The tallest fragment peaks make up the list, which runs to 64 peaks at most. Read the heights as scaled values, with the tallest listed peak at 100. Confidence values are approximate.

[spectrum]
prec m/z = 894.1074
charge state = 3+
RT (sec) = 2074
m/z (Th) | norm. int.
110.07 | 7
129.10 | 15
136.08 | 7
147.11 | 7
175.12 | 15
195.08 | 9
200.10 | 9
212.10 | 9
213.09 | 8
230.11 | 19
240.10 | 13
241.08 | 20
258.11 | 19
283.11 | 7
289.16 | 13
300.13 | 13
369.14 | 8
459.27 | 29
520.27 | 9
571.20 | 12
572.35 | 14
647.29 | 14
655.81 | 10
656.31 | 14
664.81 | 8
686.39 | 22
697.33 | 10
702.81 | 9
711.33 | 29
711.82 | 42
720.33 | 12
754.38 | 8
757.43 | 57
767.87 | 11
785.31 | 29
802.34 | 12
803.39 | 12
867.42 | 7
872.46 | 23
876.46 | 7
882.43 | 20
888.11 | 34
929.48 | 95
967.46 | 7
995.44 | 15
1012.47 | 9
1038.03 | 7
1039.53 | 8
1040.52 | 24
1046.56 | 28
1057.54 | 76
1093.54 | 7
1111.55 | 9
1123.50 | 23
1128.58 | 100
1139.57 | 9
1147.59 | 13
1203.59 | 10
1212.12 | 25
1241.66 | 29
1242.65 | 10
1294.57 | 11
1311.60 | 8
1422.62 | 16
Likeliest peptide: QEESDGRPLQGNQLAQGDANLGINR
Estimated probability: 99%
Elemental formula: C108H178N38O42
Mass error: +1.6 ppm
Backbone bonds with an ion: 17 of 24
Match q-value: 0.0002
Order not fixed by the main ion series: Q1-E2, S4-D5, G6-R7, P8-L9, Q10-N12, G22-I23
Interpreted peaks: 175.12 [y1], 200.10 [int(AQ)], 230.11 [a2], 240.10 [b2-H2O], 241.08 [b2-NH3], 258.11 [b2], 289.16 [y2], 300.13 [int(QGN)], 369.14 [b3-H2O], 459.27 [y4], 520.27 [y10-H2O++], 571.20 [b5-H2O], 572.35 [y5], 647.29 [b12-H2O++], 656.31 [b12++], 686.39 [y6], 711.33 [b13-H2O++], 711.82 [b13-NH3++], 720.33 [b13++], 757.43 [y7], 767.87 [b14-H2O++], 785.31 [b7-NH3], 802.34 [b7], 803.39 [b15-H2O++], 867.42 [b16-H2O++], 872.46 [y8], 888.11 [prec-H2O+++], 929.48 [y9], 995.44 [b9-NH3], 1012.47 [b9], 1039.53 [y10-H2O], 1040.52 [y10-NH3], 1046.56 [y20++], 1057.54 [y10], 1111.55 [y11-NH3], 1123.50 [b10-NH3], 1128.58 [y11], 1147.59 [y22++], 1203.59 [y23-NH3++], 1212.12 [y23++], 1241.66 [y12], 1294.57 [b12-NH3], 1311.60 [b12], 1422.62 [b13-NH3]

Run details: Peptides were generated by digestion with trypsin. For these spectra the fragmentation method was HCD.